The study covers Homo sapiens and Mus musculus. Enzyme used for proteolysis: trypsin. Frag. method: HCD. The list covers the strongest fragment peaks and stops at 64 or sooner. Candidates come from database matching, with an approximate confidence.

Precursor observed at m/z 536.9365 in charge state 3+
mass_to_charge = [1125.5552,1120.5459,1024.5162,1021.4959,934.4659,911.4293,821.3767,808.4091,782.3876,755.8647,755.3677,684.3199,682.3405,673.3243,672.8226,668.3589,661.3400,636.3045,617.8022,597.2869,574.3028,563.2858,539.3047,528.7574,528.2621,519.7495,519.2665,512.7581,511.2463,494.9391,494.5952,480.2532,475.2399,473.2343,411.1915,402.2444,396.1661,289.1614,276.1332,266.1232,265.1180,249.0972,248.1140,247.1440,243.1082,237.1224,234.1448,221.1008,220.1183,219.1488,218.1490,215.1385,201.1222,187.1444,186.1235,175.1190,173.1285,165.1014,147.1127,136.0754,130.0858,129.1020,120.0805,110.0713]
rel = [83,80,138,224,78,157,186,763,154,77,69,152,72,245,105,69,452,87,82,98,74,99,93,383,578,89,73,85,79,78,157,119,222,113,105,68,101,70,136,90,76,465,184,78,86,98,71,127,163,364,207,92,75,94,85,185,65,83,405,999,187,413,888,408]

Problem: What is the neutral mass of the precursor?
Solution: 1607.788 Da, calculated as (m/z − 1.00728) × 3.

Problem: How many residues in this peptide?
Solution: 14 amino acid residues.

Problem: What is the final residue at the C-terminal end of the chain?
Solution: Lysine [K].

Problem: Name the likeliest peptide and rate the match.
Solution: VFQNVSLHSSYEAK [0.99]

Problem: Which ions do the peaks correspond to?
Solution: 136.0754: imm Y, 120.0805: imm F, 129.1020: y1-18, 110.0713: imm H, 147.1127: y1, 219.1488: a2, 673.3243: y12-17^2+, 1021.4959: y9, 218.1490: y2, 130.0858: y1-17, 821.3767: y7, 684.3199: y6, 276.1332: internal FQ, 672.8226: y12-18^2+, 411.1915: y7^2+, 597.2869: y5, 243.1082: internal QN, 617.8022: y11^2+, 1120.5459: y10, 511.2463: y9^2+, 247.1440: b2, 934.4659: y8, 755.8647: y13^2+ M+1, 201.1222: y2-17, 755.3677: y13^2+
Further peaks fit a co-eluting peptide: YGTYTLENEHLNR, 3+, precursor 537.25. Ions: 175.1190: y1, 289.1614: y2, 402.2444: y3, 539.3047: y4, 782.3876: y6, 911.4293: y7, 1024.5162: y8, 1125.5552: y9